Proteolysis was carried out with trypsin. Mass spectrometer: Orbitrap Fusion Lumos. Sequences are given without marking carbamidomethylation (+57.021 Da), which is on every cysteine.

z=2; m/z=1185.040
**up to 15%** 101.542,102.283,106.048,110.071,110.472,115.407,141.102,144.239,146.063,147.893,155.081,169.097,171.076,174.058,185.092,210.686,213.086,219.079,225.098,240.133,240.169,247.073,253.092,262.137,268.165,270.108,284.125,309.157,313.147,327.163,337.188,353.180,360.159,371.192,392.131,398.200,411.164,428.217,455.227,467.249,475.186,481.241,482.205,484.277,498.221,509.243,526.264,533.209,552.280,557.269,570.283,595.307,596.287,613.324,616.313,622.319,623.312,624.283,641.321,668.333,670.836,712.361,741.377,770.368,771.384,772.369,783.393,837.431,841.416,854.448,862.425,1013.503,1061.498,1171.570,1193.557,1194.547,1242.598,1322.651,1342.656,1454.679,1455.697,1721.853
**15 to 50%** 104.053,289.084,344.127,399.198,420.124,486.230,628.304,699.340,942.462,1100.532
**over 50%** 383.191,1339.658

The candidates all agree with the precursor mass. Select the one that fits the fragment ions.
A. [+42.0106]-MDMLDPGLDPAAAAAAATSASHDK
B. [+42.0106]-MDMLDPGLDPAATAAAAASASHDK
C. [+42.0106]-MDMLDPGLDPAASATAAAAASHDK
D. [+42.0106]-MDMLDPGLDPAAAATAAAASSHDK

Answer: C ([+42.0106]-MDMLDPGLDPAASATAAAAASHDK). Matched b and y ion counts: 14 for A, 14 for B, 19 for C and 13 for D.

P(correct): 99%
Fragment annotation:
104.053  imm(M)
110.071  imm(H)
141.102  internal PA-CO
146.063  a(1)+
155.081  internal PG
169.097  internal PA
174.058  b(1)+
185.092  internal DP-CO
213.086  internal DP
219.079  internal DM-CO
225.098  internal SH
240.133  internal PAA
247.073  internal DM
253.092  internal HD
262.137  y(2)+
268.165  internal PGL
270.108  internal DPG
284.125  internal DPA
289.084  b(2)+
327.163  internal PAAS
360.159  internal DML
383.191  internal LDPG
392.131  a(3)+
398.200  internal PAASA
399.198  y(3)+
411.164  internal ASHD
420.124  b(3)+
475.186  internal DMLD
486.230  y(4)+
533.209  b(4)+
557.269  y(5)+
628.304  y(6)+
699.340  y(7)+
841.416  y(9)+
942.462  y(10)+
1013.503  y(11)+
1100.532  y(12)+
1171.570  y(13)+
1242.598  y(14)+
1339.658  y(15)+
1454.679  y(16)+
1721.853  y(19)+